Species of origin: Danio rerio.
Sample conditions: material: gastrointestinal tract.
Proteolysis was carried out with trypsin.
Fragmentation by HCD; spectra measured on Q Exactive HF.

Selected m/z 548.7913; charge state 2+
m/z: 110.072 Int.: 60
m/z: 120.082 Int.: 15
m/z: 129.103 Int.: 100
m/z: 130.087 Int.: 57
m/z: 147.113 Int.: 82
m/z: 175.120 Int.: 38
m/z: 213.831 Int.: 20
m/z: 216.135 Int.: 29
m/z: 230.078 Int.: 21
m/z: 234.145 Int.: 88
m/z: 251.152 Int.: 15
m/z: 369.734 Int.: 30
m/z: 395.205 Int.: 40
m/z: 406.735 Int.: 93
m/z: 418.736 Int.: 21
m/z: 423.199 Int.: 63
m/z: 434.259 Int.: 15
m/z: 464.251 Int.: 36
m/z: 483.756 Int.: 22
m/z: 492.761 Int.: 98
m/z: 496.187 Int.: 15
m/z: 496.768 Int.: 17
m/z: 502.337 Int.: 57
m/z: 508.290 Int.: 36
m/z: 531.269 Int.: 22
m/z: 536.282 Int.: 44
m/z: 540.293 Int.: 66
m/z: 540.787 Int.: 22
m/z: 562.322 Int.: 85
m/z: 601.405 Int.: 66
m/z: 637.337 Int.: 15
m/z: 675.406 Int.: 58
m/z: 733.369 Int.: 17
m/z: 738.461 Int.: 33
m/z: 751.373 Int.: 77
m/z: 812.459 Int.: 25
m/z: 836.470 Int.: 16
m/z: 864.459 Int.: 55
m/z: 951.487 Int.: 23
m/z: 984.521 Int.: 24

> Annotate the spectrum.
y1 +R at 175.120 | y4 +TII at 502.337 | y5 +V at 601.405 | y6 +H at 738.461 | y6^2 at 369.734 | y7^2 +E at 434.259 | b2 +ND at 230.078 | b4 +EH at 496.187 | immonium H at 110.072

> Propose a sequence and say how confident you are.
NDEHVTIIR [0.99]